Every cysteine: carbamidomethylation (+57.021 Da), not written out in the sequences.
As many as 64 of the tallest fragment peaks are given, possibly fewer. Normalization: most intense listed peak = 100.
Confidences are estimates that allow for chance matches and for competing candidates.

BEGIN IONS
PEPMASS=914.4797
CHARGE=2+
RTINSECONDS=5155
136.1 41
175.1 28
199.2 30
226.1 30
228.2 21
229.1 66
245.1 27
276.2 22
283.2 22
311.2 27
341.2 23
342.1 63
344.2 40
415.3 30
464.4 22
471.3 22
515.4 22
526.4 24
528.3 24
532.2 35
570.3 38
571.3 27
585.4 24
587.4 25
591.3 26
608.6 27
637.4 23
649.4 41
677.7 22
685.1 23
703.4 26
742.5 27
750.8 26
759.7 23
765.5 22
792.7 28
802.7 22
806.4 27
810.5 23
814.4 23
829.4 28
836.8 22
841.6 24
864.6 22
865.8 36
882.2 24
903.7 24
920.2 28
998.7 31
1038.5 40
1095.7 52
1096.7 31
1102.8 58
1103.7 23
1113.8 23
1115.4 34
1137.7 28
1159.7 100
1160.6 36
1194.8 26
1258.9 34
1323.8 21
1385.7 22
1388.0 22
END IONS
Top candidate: VELVEVGPQIDM(+15.99)VLDR
Probability correct: 99%
Molecular formula: C79H134N20O27S | Share of listed intensity explained: 26% | From protein: Ribosome production factor 2 homolog (TGME49_232520, A0A125YQE2) | Measured neutral mass: 1826.945 Da | Stretches of unproven order: V1-E2, P8-D11, M12-D15
Fragment assignments: 175.1 -> y1, 229.1 -> b2, 342.1 -> b3, 570.3 -> b5, 649.4 -> y5, 1102.8 -> y9, 1103.7 -> y9 isotope, 1159.7 -> y10, 1160.6 -> y10 isotope, 1258.9 -> y11, 1388.0 -> y12

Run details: This one is from Toxoplasma gondii. Digest: trypsin. The spectra were recorded on Orbitrap Eclipse. Fragment m/z values are accurate only to about 0.5.